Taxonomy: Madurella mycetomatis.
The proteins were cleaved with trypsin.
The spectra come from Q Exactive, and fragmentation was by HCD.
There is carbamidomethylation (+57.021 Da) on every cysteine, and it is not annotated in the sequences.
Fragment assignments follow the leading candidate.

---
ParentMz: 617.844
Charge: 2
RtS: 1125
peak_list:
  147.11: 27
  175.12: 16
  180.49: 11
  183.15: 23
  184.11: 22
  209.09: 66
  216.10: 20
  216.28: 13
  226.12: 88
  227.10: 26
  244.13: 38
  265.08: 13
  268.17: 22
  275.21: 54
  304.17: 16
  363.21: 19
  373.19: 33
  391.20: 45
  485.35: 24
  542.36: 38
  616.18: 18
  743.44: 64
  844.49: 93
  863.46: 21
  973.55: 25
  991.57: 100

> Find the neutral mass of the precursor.
It is 1233.673 Da, since (m/z − 1.00728) × 2 gives that value.

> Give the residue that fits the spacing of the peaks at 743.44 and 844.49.
A residue mass of 101.05, that of threonine (T), matches the observed gap of 101.05.

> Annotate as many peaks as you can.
{"y1": 147.11, "y2": 275.21, "y4": 485.35, "y5": 542.36, "y7": 743.44, "y8": 844.49, "y9": 991.57, "b2": 244.13, "b3": 391.20, "y9-H2O": 973.55, "b2-H2O": 226.12, "b2-NH3": 227.10, "b3-H2O": 373.19, "int GPI": 268.17}

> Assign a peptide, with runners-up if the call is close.
DKFTSNGPIKK, confident